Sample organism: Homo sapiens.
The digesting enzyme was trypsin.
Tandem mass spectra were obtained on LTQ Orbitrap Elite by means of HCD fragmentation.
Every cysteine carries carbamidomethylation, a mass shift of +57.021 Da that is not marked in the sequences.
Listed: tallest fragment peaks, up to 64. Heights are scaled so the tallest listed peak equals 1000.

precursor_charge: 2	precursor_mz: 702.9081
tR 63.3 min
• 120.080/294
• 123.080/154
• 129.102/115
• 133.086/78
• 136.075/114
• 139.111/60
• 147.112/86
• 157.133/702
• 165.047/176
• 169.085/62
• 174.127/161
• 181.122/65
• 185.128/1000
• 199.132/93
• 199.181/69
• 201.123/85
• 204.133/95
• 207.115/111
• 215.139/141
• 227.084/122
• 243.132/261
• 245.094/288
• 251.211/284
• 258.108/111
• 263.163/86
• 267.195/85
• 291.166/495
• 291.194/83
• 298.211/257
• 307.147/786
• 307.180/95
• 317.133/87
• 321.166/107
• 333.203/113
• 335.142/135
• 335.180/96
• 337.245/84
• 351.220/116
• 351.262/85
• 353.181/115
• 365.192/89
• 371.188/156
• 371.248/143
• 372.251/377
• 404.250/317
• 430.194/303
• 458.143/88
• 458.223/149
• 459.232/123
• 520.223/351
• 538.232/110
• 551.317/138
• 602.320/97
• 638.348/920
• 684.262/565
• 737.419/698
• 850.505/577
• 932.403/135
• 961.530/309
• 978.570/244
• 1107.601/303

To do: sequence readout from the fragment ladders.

Precursor m/z = 702.9081, charge = 2+, neutral mass = 1403.802 Da.

From the C-terminus, the y series, with water plus one proton (19.018) as its origin:
y1 147.112: +128.094 = K
y2 204.133: +57.021 = G
y3 291.166: +87.033 = S
y4 404.250: +113.084 = L/I
y5 551.317: +147.067 = F
y6 638.348: +87.031 = S
y7 737.419: +99.071 = V
y8 850.505: +113.086 = L/I
y9 978.570: +128.065 = Q
y10 1107.601: +129.031 = E
How far from the last y ion to MH+? 297.21 = an unread stretch

b-ion series, N-terminus onward, starting at 1.007 (a proton):
b2 185.128: +184.121 = a gap that could be A + L/I
b3 298.211: +113.083 = L/I

So far the sequence reads <gap 184.121>LEQLVSFLSGK, with masses in place of the unread parts. L is written for L/I.

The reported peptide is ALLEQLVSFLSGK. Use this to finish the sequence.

184.121 = AL (calculated 184.121)
Its calculated mass is 1403.802 Da, and the precursor gives 1403.802.

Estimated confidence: almost certain, 99%
Ions assigned: b2+ (185.128) | y6+ (638.348) | a2+ (157.133) | y7+ (737.419) | y8+ (850.505) | y3+ (291.166) | y4+ (404.250) | y9-NH3+ (961.530) | y10+ (1107.601) | F immonium (120.080) | int. LE (243.132) | b3+ (298.211) | y9+ (978.570) | int. LE-CO (215.139) | y5+ (551.317) | y1-H2O+ (129.102) | int. EQ (258.108) | y2+ (204.133) | y1+ (147.112) | int. LS (201.123)